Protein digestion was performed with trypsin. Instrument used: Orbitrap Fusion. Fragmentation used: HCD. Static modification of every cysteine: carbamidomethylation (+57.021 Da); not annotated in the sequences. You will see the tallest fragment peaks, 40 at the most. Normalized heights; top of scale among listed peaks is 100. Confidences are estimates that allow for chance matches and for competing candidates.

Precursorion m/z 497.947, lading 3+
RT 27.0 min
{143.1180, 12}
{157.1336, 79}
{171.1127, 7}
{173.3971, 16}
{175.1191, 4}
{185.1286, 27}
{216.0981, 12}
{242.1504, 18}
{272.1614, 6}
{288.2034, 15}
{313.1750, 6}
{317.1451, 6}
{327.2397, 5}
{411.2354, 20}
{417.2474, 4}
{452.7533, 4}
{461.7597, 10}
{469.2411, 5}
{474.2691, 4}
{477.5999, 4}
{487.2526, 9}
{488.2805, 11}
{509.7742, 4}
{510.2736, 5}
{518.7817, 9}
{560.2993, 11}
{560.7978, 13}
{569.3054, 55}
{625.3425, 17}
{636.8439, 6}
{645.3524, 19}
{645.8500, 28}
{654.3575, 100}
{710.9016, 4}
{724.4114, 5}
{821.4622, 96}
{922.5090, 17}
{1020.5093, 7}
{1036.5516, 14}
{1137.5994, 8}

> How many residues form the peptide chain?
A total of 14 residues.

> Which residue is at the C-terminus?
Arginine [R].

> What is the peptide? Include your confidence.
ALGLTNTPVHAELR (0.99)

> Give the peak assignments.
| m/z | ion |
|---|---|
| 143.12 | internal LG-CO |
| 157.13 | a2 |
| 171.11 | internal LG |
| 175.12 | y1 |
| 185.13 | b2 |
| 216.10 | internal TN |
| 242.15 | b3 |
| 272.16 | internal GLT |
| 288.20 | y2 |
| 313.18 | y5++ |
| 317.15 | internal TNT |
| 411.24 | y7++ |
| 417.25 | y3 |
| 452.75 | y8-H2O++ |
| 461.76 | y8++ |
| 474.27 | y13+++ |
| 488.28 | y4 |
| 509.77 | y9-H2O++ |
| 510.27 | y9-H2O++ isotope |
| 518.78 | y9++ |
| 560.30 | y10-H2O++ |
| 560.80 | y10-H2O++ isotope |
| 569.31 | y10++ |
| 625.34 | y5 |
| 645.35 | y12-H2O++ |
| 645.85 | y12-NH3++ |
| 654.36 | y12++ |
| 710.90 | y13++ |
| 724.41 | y6 |
| 821.46 | y7 |
| 922.51 | y8 |
| 1036.55 | y9 |
| 1137.60 | y10 |